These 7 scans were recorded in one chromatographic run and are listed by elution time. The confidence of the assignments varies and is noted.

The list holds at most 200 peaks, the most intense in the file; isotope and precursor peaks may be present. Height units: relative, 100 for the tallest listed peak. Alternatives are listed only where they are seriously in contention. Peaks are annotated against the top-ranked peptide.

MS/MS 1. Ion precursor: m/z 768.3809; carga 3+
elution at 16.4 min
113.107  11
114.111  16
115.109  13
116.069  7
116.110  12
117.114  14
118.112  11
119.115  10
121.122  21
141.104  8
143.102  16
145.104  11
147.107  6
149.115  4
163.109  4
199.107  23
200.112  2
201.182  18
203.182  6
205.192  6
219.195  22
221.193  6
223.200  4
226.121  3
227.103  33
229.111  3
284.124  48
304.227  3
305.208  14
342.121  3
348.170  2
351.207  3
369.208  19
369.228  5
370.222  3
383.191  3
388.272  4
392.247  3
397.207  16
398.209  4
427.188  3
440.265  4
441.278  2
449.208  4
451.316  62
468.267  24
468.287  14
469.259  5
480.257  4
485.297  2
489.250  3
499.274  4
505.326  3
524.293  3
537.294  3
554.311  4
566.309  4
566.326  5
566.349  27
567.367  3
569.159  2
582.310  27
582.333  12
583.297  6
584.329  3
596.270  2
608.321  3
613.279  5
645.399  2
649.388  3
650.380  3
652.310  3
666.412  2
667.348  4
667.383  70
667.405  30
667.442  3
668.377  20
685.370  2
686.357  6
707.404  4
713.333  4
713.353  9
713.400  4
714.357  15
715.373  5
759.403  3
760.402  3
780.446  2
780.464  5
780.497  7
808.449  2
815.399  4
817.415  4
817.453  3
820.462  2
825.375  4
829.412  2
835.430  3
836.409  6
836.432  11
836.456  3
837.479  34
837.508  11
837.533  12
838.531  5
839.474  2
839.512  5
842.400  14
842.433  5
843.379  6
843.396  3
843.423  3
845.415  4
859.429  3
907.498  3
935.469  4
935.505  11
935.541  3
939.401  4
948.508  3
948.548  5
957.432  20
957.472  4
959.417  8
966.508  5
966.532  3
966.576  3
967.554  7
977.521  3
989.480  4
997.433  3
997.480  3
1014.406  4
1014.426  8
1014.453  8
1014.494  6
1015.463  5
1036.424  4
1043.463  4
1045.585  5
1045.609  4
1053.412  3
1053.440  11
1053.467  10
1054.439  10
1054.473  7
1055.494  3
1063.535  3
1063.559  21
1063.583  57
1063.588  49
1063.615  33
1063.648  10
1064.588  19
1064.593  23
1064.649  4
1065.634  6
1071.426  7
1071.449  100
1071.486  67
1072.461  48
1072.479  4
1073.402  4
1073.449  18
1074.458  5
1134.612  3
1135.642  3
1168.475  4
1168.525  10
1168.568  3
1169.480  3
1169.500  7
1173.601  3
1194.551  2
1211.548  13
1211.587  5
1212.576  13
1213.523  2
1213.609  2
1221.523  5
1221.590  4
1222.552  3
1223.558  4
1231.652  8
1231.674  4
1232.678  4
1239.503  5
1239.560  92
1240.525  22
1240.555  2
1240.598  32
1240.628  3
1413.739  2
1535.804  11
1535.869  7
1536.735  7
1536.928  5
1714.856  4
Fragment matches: 451.316 (y1), 566.349 (y2), 667.383 (y3), 780.464 (y4), 837.508 (y5), 966.532 (y6), 1063.588 (y7), 1134.612 (y8), 1231.674 (y9), 468.267 (b1), 582.310 (b2), 713.353 (b3), 842.400 (b4), 957.432 (b5), 1014.453 (b6), 1071.486 (b7), 1168.525 (b8), 1239.560 (b9), 649.388 (y3-H2O), 820.462 (y5-NH3), 948.548 (y6-H2O), 1045.585 (y7-H2O), 825.375 (b4-NH3), 939.401 (b5-H2O), 997.433 (b6-NH3), 1053.467 (b7-H2O), 1221.523 (b9-H2O), 1222.552 (b9-NH3), 554.311 (a2), 685.370 (a3), 284.124 (int PEG), 397.207 (int PEGI), 613.279 (int PEGITD), 113.107 (reporter), 114.111 (reporter), 115.109 (reporter), 116.110 (reporter), 117.114 (reporter), 118.112 (reporter), 119.115 (reporter), 121.122 (reporter), 398.209 (int PEGI iso1), 714.357 (b3 iso1), 843.396 (b4 iso1), 1015.463 (b6 iso1), 1054.473 (b7-H2O iso1), 1064.588 (y7 iso1), 1223.558 (b9-NH3 iso1), 1232.678 (y9 iso1), 1240.555 (b9 iso1)
Putative IDs: {"(itraq8)-YNMEN(deam)GGPAPEGITDK(itraq8) isolated at M+1": "90%"}
Intensity explained: 40%; Neutral mass: 2302.121 Da (M+1 peak); Stretches of unproven order: none

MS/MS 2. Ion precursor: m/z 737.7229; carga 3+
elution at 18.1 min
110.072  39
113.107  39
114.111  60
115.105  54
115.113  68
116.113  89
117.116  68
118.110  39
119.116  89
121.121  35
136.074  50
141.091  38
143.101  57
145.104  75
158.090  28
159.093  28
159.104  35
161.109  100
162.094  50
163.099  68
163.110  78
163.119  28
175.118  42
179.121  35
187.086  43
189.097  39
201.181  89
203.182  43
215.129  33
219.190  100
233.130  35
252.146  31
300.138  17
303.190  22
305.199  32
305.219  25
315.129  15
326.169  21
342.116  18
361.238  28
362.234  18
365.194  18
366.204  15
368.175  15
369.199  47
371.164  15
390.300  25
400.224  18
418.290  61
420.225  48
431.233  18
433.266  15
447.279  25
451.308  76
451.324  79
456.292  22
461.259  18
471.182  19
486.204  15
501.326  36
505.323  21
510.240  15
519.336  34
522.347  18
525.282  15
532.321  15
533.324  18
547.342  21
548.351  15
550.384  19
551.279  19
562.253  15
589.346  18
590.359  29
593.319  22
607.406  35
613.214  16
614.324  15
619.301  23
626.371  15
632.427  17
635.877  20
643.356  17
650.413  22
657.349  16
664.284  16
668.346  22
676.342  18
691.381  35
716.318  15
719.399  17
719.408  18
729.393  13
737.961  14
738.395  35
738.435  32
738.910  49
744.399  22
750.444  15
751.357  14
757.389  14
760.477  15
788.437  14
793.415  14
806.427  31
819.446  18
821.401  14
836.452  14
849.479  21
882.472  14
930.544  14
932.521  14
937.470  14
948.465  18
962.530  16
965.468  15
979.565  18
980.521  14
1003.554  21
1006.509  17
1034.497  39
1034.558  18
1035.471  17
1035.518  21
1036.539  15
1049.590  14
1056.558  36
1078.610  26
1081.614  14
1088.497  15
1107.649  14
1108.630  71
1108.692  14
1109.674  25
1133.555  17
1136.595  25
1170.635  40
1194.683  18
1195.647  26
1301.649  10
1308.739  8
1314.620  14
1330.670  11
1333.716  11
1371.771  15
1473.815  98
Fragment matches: 451.324 (y1), 550.384 (y2), 607.406 (y3), 1078.610 (y7), 589.346 (y8^2), 533.324 (b2), 691.381 (b4), 806.427 (b5), 1034.497 (b8), 1133.555 (b9), 819.446 (y5-NH3), 505.323 (a2), 1006.509 (a8), 113.107 (reporter), 114.111 (reporter), 115.105 (reporter), 115.113 (reporter), 116.113 (reporter), 117.116 (reporter), 118.110 (reporter), 119.116 (reporter), 121.121 (reporter)
Putative IDs: {"(itraq8)-DLGTDGGNVLENN(deam)GVK(itraq8)": "65%"}
Neutral mass: 2210.147 Da

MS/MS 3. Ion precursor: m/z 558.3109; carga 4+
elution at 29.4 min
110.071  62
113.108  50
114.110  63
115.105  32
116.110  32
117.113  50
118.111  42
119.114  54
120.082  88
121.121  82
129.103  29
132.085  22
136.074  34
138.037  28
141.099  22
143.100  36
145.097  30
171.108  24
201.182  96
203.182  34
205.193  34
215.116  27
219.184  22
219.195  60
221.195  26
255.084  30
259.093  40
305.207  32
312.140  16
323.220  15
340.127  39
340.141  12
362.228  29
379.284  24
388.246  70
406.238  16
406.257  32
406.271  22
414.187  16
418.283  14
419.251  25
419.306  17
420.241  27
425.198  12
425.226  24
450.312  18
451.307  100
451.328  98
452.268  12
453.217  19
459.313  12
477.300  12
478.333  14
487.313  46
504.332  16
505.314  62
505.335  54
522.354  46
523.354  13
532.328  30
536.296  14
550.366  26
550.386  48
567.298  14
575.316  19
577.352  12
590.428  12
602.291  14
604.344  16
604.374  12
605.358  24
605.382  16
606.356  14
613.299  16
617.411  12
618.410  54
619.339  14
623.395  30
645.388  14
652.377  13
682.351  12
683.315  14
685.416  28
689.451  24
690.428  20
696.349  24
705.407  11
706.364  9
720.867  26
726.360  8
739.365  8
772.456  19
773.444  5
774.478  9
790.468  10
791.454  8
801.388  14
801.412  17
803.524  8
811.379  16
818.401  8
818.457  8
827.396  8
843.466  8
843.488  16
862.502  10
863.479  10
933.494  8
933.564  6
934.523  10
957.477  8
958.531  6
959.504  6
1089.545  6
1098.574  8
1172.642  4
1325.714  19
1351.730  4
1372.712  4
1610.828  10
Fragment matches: 522.354 (y2), 685.416 (y3), 1098.574 (y6), 1325.714 (y9), 720.867 (y10^2), 1610.828 (y12), 575.316 (y13^3), 406.257 (b1), 505.335 (b2), 618.410 (b3), 689.451 (b4), 933.494 (y5-H2O), 487.313 (b2-H2O), 590.428 (a3), 110.071 (imm H), 136.074 (imm Y), 113.108 (reporter), 114.110 (reporter), 115.105 (reporter), 116.110 (reporter), 117.113 (reporter), 118.111 (reporter), 119.114 (reporter), 121.121 (reporter), 523.354 (y2 iso1)
Putative IDs: {"(itraq8)-TVIAVDGGLFEHYAK(itraq8) isolated at M+2": "99%"}
Intensity explained: 30%; Neutral mass: 2229.214 Da (M+2 peak); Stretches of unproven order: G7-L9, F10-H12, A14-K15

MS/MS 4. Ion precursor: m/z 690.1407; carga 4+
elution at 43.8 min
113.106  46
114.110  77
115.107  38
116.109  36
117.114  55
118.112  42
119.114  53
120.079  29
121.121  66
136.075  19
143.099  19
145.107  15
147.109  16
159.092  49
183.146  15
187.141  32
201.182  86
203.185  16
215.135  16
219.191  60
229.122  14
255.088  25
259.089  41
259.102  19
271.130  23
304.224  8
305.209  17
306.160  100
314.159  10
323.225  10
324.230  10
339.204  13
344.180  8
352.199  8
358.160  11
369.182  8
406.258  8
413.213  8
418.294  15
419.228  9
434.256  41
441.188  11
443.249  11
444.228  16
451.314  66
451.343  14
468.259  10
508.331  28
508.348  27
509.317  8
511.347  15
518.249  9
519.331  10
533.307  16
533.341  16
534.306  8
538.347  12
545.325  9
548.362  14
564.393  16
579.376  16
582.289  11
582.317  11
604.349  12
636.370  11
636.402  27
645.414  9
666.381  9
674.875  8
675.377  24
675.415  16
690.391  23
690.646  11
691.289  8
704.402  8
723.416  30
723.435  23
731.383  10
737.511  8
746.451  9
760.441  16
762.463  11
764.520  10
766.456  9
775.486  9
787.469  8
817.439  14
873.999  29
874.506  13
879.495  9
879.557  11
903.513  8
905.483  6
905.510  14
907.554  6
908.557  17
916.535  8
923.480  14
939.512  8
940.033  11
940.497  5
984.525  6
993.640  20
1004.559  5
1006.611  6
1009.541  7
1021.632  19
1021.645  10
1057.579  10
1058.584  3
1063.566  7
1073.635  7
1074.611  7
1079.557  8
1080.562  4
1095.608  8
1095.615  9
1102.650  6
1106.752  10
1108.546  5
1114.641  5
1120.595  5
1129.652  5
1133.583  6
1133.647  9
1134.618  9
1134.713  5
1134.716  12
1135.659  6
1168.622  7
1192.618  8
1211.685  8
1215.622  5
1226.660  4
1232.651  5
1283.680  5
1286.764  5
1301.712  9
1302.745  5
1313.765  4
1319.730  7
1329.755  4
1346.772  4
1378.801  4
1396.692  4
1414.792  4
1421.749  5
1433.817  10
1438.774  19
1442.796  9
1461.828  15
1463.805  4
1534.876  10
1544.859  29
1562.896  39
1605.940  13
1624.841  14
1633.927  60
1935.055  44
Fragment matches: 451.314 (y1), 508.348 (y2), 579.376 (y3), 636.402 (y4), 723.435 (y5), 434.256 (b1), 939.512 (b6), 1095.615 (b7), 674.875 (b10^2), 1461.828 (b11), 1562.896 (b12), 1633.927 (b13), 873.999 (b14^2), 1935.055 (b16), 1232.651 (b9-NH3), 666.381 (b10-NH3^2), 1544.859 (b12-H2O), 406.258 (a1), 1605.940 (a13), 113.106 (reporter), 114.110 (reporter), 115.107 (reporter), 116.109 (reporter), 117.114 (reporter), 118.112 (reporter), 119.114 (reporter), 121.121 (reporter), 675.377 (b10^2 iso1), 874.506 (b14^2 iso1)
Putative IDs: {"(itraq8)-EVTSAFRPGVLTALMGVSGAGK(itraq8) isolated at M+1": "80%", "(itraq8)-EVTGAFRPGVLTTLMGVSGAGK(itraq8) isolated at M+1": "15%"}
Neutral mass: 2756.534 Da (M+1 peak)

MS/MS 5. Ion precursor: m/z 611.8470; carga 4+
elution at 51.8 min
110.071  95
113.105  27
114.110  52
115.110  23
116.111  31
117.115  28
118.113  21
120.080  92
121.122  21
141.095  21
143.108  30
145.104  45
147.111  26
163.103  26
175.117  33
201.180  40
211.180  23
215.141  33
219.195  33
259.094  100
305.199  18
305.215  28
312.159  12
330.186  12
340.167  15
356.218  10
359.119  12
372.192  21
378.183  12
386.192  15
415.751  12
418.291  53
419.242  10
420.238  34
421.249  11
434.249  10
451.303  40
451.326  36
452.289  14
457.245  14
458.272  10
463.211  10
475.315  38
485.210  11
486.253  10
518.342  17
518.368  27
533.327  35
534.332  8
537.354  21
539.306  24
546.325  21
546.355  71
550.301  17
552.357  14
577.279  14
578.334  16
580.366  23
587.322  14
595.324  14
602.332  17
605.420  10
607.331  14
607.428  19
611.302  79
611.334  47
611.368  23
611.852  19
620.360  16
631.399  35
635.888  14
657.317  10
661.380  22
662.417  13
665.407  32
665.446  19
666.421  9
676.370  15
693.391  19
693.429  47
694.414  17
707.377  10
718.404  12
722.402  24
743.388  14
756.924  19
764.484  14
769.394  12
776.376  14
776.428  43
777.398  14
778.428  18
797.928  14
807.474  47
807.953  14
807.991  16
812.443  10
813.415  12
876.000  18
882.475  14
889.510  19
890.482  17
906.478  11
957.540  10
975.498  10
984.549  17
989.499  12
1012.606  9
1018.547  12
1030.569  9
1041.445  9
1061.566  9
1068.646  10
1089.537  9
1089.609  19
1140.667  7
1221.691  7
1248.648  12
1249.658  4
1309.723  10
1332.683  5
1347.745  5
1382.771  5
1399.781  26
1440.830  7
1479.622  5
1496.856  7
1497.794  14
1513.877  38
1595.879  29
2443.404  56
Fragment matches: 175.117 (y1), 631.399 (y5), 458.272 (y7^2), 635.888 (y10^2), 1399.781 (y11), 807.474 (y13^2), 876.000 (y14^2), 418.291 (b1), 475.315 (b2), 546.355 (b3), 693.429 (b4), 415.751 (b5^2), 587.322 (b8^2), 1140.667 (y9-NH3), 1382.771 (y11-NH3), 578.334 (b8-H2O^2), 518.368 (a3), 2443.404 (parent), 356.218 (int LEL), 110.071 (imm H), 113.105 (reporter), 114.110 (reporter), 115.110 (reporter), 116.111 (reporter), 117.115 (reporter), 118.113 (reporter), 121.122 (reporter)
Putative IDs: {"(itraq8)-IGAFHTLELELQRPFVLR isolated at M+1": "99%"}
Intensity explained: 29%; Neutral mass: 2443.359 Da (M+1 peak); Stretches of unproven order: T6-L7, L9-L11, Q12-R13, P14-L17

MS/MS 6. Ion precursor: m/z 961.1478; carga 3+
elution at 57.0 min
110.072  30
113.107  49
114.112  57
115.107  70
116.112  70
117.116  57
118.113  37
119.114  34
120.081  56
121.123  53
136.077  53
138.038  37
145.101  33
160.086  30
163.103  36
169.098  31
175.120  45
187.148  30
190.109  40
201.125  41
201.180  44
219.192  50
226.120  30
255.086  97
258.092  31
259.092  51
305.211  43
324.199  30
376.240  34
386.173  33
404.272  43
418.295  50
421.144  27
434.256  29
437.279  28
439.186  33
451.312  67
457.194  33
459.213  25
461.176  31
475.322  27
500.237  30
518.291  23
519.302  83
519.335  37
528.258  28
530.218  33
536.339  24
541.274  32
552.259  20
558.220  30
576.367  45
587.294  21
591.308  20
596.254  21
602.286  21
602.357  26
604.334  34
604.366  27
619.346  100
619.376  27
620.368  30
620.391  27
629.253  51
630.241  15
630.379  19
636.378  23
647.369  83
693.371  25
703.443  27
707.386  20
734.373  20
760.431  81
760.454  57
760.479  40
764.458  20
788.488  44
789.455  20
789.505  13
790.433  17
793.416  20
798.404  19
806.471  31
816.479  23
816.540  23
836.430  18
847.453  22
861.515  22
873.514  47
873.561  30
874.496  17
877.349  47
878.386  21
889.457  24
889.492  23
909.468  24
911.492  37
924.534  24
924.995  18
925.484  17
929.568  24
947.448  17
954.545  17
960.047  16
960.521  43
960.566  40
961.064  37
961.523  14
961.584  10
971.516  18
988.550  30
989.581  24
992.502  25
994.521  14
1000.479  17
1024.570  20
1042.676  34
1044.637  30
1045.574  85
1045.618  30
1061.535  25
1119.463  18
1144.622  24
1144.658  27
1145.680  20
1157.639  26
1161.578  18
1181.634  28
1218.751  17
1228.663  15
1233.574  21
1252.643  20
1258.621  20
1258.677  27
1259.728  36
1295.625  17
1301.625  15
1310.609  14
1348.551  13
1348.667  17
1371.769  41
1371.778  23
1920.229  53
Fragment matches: 877.349 (y7), 439.186 (y7^2), 1119.463 (y9), 947.448 (y16^2), 519.302 (b2), 647.369 (b3), 760.454 (b4), 988.550 (b6), 1045.574 (b7), 1144.658 (b8), 1258.677 (b9), 1371.778 (b10), 971.516 (b6-NH3), 619.376 (a3), 960.566 (a6), 110.072 (imm H), 136.077 (imm Y), 305.211 (cleaved tag), 113.107 (reporter), 114.112 (reporter), 115.107 (reporter), 116.112 (reporter), 117.116 (reporter), 118.113 (reporter), 119.114 (reporter)
Putative IDs: {"(itraq8)-VDQIIDGVNIYDILEPC(cam)YHATE": "75%"}
Neutral mass: 2880.422 Da

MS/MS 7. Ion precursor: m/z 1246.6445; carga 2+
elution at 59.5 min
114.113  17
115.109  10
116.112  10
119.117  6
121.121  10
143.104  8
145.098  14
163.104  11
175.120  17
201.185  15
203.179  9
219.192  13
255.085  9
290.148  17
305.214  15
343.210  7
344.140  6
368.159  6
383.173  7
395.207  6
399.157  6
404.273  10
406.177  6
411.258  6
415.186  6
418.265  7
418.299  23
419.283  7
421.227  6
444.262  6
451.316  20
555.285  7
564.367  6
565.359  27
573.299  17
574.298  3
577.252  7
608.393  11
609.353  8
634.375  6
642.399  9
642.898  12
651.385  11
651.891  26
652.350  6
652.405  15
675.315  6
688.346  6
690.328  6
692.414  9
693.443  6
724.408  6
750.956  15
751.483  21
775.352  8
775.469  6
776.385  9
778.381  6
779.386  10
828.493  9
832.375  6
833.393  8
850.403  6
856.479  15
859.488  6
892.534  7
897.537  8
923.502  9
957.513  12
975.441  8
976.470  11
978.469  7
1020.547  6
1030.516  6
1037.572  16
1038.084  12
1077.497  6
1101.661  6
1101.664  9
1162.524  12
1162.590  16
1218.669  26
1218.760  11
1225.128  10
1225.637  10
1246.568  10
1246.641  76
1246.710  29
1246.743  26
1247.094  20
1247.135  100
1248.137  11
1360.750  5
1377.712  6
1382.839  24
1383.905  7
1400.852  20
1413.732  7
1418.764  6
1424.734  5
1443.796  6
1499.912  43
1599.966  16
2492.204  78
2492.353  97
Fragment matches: 175.120 (y1), 290.148 (y2), 779.386 (y6), 850.403 (y7), 978.469 (y8), 1162.590 (y10), 418.299 (b1), 565.359 (b2), 652.405 (b3), 856.479 (b5), 1443.796 (b10), 833.393 (y7-NH3), 828.493 (a5), 1246.641 (parent^2), 305.214 (cleaved tag), 114.113 (reporter), 115.109 (reporter), 116.112 (reporter), 119.117 (reporter), 121.121 (reporter)
Putative IDs: {"(itraq8)-IFSGFTPEFLAQAFQVDDR": "90%"}
Error: +2.2 ppm; Intensity explained: 22%; Neutral mass: 2491.274 Da; Termini: one end was not made by the enzyme; Stretches of unproven order: G4-F5, T6-F9, F14-D17

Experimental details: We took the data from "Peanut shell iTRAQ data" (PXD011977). The specimen is from Arachis hypogaea. Experimental condition: run type: fraction series; material: shell; extract: high-pH reversed-phase peptide fraction; itraq channels: mixed treatment conditions. Digestion: trypsin. Instrument: TripleTOF 5600.